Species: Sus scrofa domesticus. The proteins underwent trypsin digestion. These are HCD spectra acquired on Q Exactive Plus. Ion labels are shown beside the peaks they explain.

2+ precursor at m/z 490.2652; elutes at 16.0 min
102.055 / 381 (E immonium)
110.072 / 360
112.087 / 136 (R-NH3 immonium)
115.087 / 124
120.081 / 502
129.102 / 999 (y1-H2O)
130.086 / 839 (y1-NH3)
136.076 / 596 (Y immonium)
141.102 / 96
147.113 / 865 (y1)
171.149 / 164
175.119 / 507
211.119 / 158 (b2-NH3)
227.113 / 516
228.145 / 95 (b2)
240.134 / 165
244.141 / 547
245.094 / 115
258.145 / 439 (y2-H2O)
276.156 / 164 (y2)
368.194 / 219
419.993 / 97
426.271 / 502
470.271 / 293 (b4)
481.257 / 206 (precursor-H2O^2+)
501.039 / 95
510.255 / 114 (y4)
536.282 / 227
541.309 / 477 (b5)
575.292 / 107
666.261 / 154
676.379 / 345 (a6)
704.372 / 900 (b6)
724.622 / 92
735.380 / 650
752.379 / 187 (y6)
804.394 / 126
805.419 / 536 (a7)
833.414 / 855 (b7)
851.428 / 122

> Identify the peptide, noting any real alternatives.
ARIEAYEK
Est. probability: 0.98

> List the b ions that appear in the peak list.
b2, b4, b5, b6 and b7.